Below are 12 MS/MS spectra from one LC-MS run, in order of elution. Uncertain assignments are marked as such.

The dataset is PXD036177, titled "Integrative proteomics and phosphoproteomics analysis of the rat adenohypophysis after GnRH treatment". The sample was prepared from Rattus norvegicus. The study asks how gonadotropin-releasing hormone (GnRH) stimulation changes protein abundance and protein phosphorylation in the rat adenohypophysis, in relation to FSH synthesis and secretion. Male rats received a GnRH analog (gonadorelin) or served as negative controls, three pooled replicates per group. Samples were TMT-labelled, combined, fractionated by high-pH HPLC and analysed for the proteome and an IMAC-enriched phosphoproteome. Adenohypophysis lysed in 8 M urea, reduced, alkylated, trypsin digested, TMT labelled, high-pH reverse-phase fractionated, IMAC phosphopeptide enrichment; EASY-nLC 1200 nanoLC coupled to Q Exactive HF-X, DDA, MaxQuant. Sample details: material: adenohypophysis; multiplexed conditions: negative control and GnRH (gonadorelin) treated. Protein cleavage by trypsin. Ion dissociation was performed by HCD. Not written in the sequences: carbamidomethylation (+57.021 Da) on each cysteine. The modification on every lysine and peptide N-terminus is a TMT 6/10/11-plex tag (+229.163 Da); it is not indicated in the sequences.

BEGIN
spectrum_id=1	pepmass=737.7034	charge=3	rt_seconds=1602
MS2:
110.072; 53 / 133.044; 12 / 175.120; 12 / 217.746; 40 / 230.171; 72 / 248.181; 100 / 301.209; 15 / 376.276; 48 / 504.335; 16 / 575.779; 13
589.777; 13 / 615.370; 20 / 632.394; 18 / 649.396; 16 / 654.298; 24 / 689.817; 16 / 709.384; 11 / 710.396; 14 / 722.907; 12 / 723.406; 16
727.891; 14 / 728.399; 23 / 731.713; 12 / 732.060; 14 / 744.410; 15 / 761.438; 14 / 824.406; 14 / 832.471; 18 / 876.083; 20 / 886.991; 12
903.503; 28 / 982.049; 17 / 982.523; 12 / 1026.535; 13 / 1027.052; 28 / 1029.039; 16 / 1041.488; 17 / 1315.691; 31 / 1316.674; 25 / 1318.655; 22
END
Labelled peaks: 376.28 [y1] | 504.34 [y2] | 632.39 [y3] | 761.44 [y4] | 832.47 [y5] | 903.50 [y6] | 1316.67 [y9] | 1041.49 [b6] | 589.78 [b7++] | 654.30 [b8++] | 689.82 [b9++] | 615.37 [y3-NH3] | 744.41 [y4-NH3] | 110.07 [imm H] | 133.04 [imm C(cam)] | 230.17 [tag ion]
Hits: {"HGYFCFHEAAEQQK isolated at M+1": "high"}
Intensity explained: 45%; Species: Rattus norvegicus; Order taken from the database: H1-C5

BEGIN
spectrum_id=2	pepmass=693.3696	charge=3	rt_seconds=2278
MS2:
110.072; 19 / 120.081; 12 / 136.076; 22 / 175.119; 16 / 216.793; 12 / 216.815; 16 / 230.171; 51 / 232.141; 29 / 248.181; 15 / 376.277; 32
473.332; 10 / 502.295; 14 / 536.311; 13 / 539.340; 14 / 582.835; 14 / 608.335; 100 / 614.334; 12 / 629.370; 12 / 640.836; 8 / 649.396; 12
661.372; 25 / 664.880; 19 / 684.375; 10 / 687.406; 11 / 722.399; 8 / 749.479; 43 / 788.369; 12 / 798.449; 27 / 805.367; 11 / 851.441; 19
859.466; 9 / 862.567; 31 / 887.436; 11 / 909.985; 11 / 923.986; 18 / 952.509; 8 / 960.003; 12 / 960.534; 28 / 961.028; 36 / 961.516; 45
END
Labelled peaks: 175.12 [y1] | 232.14 [y2] | 798.45 [y7] | 614.33 [y10++] | 722.40 [b4] | 851.44 [b5] | 640.84 [b8++] | 859.47 [b12++] | 923.99 [b13++] | 952.51 [b14++] | 684.38 [y6-NH3] | 136.08 [imm Y] | 230.17 [tag ion]
Hits: {"YESLELCRPVLQQ[Deamidated]GR": "medium"}

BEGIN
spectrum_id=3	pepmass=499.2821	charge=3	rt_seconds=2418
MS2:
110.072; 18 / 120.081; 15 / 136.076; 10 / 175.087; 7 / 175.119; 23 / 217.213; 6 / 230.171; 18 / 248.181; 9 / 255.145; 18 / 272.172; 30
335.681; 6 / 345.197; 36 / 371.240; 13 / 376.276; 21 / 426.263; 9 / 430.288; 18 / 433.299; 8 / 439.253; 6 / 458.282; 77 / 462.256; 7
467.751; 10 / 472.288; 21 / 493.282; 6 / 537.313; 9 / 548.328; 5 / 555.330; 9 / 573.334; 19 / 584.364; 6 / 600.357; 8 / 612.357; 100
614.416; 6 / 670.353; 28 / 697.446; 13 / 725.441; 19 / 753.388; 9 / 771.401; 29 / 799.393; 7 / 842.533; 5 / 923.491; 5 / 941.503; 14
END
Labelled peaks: no assignments
Hits: no reliable match

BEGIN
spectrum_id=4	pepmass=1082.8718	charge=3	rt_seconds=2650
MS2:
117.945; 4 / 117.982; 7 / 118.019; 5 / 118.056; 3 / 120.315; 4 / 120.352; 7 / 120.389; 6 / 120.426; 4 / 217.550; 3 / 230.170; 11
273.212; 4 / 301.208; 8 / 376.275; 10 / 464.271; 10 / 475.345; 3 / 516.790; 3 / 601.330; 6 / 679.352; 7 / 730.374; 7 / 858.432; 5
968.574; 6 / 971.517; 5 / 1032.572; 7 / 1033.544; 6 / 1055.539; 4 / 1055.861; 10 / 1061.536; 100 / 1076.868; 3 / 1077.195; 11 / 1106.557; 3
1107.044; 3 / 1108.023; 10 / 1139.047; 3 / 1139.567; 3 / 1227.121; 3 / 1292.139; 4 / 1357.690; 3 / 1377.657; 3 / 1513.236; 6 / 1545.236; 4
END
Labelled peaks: 376.28 [y1] | 475.35 [y2] | 1032.57 [y7] | 516.79 [y7++] | 301.21 [b1] | 464.27 [b2] | 601.33 [b3] | 730.37 [b4] | 858.43 [b5] | 971.52 [b6] | 1357.69 [b10] | 679.35 [b10++] | 1108.02 [b17++] | 968.57 [y7-CH4SO] | 273.21 [a1] | 1061.54 [precursor-CH4SO+++] | 1076.87 [precursor-H2O+++] | 1077.20 [precursor-NH3+++] | 230.17 [tag ion]
Hits: {"AYHEQLSVAEITNACFEPANQM[Oxidation]VK plus a sodium ion in place of a proton (+21.982 Da), site not determined": "very low"}

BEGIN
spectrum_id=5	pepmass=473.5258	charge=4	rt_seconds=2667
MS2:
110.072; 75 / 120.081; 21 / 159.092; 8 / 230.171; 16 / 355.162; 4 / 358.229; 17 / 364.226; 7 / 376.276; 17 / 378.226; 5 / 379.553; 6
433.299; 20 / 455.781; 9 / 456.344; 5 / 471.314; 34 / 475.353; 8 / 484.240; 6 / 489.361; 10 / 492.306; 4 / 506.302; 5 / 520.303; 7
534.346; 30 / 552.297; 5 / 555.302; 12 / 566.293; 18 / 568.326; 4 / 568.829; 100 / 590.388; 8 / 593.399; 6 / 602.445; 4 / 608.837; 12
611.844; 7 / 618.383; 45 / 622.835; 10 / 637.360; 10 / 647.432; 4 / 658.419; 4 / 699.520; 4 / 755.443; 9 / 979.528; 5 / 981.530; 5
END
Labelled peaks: no assignments
Hits: unassigned

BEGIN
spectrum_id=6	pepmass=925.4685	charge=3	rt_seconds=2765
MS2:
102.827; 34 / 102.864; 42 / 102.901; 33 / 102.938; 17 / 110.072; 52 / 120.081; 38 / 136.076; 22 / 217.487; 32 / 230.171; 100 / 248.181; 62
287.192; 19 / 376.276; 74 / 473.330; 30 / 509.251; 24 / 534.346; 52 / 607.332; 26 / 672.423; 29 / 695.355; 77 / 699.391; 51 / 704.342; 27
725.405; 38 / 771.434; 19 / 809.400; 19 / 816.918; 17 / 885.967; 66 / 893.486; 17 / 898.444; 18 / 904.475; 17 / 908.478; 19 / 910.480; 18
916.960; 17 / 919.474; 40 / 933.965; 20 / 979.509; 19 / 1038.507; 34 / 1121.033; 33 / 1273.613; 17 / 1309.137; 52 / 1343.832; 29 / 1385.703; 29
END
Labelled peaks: 376.28 [y1] | 534.35 [y3] | 809.40 [y5] | 908.48 [y6] | 979.51 [y7] | 1038.51 [y17++] | 287.19 [b1] | 699.39 [b5] | 704.34 [b11++] | 898.44 [b15++] | 933.97 [b16++] | 1121.03 [b19++] | 919.47 [precursor-H2O+++] | 110.07 [imm H] | 120.08 [imm F] | 136.08 [imm Y] | 230.17 [tag ion]
Hits: {"GPVTDLAYSHDGAFLAVCDASK and a sodium ion in place of a proton (+21.982 Da), position not fixed by the fragments": "low"}

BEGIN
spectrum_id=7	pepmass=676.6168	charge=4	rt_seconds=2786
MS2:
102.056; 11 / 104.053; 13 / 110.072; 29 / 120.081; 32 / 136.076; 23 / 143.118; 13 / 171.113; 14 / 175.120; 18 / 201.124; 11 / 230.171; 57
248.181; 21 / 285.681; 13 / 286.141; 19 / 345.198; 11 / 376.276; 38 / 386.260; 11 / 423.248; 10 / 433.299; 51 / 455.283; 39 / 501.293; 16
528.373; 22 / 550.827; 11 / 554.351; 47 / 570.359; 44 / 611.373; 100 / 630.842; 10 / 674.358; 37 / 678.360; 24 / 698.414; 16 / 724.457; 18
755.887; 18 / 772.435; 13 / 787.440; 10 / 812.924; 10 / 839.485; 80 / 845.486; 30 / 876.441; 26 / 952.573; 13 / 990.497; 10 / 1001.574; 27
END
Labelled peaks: 376.28 [y1] | 433.30 [y2] | 570.36 [y3] | 285.68 [y3++] | 698.41 [y4] | 845.49 [y5] | 423.25 [y5++] | 1001.57 [y7] | 501.29 [y7++] | 550.83 [y8++] | 630.84 [y9++] | 674.36 [y10++] | 755.89 [y11++] | 876.44 [y14++] | 990.50 [y16++] | 455.28 [b3] | 554.35 [b4] | 611.37 [b5] | 724.46 [b6] | 839.49 [b7] | 952.57 [b8] | 143.12 [int. AV-CO] | 171.11 [int. AV] | 286.14 [int. GID] | 110.07 [imm H] | 120.08 [imm F] | 136.08 [imm Y] | 230.17 [tag ion]
Hits: {"GPAVGIDLGTT[Dehydrated]YSCVGVFQHGK": "low", "GPAVGIDLGT[Dehydrated]TYSCVGVFQHGK": "low"}

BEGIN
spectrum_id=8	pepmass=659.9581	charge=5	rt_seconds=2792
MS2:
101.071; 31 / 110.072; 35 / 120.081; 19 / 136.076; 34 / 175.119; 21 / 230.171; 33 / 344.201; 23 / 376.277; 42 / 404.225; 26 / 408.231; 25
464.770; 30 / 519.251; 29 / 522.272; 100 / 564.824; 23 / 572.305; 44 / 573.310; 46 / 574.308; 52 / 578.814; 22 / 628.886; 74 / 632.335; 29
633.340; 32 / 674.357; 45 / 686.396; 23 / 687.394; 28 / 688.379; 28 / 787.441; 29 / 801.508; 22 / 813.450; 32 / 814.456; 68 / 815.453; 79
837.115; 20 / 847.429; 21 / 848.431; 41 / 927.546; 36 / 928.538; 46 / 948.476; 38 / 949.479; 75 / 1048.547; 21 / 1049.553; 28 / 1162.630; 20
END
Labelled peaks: 376.28 [y1] | 837.12 [y17+++] | 674.36 [b4] | 787.44 [b5] | 110.07 [imm H] | 136.08 [imm Y] | 230.17 [tag ion]
Hits: {"ESVELPLTHPEYYEEMGIKPPK plus a sodium ion in place of a proton (+21.982 Da), site not determined": "low"}

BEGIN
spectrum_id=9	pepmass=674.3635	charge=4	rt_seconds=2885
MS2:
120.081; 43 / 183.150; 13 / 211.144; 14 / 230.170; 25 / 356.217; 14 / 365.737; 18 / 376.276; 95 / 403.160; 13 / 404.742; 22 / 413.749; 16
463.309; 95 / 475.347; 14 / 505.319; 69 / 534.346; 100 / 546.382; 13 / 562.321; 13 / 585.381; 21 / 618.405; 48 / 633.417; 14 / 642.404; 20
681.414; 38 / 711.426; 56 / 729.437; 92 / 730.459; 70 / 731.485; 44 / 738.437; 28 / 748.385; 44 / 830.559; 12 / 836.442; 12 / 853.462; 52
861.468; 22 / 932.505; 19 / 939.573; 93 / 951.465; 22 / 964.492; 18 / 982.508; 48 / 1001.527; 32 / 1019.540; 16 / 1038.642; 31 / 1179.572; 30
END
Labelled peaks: 376.28 [y1] | 505.32 [y2] | 618.41 [y3] | 731.49 [y4] | 830.56 [y5] | 748.39 [b5] | 861.47 [b6] | 932.51 [b7] | 1019.54 [b8] | 1001.53 [b8-H2O] | 356.22 [int. LIE] | 120.08 [imm F] | 230.17 [tag ion]
Hits: {"QGEFGLASICN[Deamidated]GGGGASAVLIEK": "medium", "QGEFGLASICNGGGGASAVLIEK isolated at M+1": "very low"}
Species: Rattus norvegicus

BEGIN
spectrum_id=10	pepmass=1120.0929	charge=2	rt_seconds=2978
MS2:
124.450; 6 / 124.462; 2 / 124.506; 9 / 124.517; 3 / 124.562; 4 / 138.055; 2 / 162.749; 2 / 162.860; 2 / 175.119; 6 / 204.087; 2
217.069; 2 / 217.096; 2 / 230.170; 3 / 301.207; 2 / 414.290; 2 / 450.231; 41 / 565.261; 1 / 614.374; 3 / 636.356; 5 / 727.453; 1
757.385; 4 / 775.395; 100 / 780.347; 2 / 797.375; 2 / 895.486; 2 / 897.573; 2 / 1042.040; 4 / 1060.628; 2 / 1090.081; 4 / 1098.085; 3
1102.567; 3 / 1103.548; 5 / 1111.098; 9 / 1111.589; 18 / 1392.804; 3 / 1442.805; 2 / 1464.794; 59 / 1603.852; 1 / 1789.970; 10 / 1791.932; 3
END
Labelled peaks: no assignments
Hits: unknown

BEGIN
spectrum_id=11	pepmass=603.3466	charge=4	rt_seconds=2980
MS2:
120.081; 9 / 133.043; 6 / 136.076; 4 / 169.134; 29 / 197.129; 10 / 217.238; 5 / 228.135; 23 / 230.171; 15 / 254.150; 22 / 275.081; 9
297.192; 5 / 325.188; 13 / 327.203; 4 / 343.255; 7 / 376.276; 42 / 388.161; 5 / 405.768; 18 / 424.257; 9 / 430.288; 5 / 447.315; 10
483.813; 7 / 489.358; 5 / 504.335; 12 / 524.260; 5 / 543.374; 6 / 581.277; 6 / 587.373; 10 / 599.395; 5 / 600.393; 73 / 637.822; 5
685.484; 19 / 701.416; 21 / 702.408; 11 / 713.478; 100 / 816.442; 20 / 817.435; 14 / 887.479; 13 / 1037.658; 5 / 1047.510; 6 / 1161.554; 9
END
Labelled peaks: 376.28 [y1] | 447.32 [y2] | 504.34 [y3] | 587.37 [y4] | 701.42 [y5] | 816.44 [y6] | 887.48 [y7] | 1047.51 [y8] | 524.26 [y8++] | 1161.55 [y9] | 581.28 [y9++] | 637.82 [y10++] | 343.26 [b1] | 430.29 [b2] | 543.37 [b3] | 600.39 [b4] | 713.48 [b5] | 1037.66 [b9] | 685.48 [a5] | 169.13 [int. PV-CO] | 197.13 [int. PV] | 228.14 [int. IN] | 254.15 [int. PVG] | 275.08 [int. NC] | 325.19 [int. PVGA] | 327.20 [int. VIN] | 424.26 [int. PVGAV] | 133.04 [imm C(cam)] | 230.17 [tag ion]
Hits: {"ISLGLPVGAVINCADNT[Dehydrated]GAK": "fairly high"}
Error: +4.9 ppm; Intensity explained: 86%; Species: Rattus norvegicus; Order taken from the database: P6-A9

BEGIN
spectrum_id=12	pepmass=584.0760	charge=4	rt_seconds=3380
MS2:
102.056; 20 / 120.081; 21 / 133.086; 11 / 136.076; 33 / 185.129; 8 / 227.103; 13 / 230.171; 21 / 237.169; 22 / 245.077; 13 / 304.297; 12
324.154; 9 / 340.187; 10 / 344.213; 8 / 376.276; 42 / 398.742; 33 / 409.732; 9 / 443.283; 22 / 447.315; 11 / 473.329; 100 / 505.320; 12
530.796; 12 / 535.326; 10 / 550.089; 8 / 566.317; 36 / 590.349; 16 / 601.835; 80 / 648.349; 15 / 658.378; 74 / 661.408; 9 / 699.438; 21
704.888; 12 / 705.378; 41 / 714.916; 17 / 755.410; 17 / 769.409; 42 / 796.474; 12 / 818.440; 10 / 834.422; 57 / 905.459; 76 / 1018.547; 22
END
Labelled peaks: 376.28 [y1] | 473.33 [y2] | 237.17 [y2++] | 796.47 [y5] | 398.74 [y5++] | 530.80 [y7++] | 566.32 [y8++] | 601.84 [y9++] | 658.38 [y10++] | 714.92 [y11++] | 344.21 [b1] | 443.28 [b2] | 590.35 [b3] | 705.38 [b4] | 834.42 [b5] | 905.46 [b6] | 1018.55 [b7] | 185.13 [int. AI] | 227.10 [int. PE] | 245.08 [int. DE] | 324.15 [int. PPE] | 102.06 [imm E] | 120.08 [imm F] | 230.17 [tag ion]
Hits: {"NVFDEAILAALEPPEPK with a sodium ion in place of a proton (+21.982 Da); the site is not settled": "fairly high"}
Species: Rattus norvegicus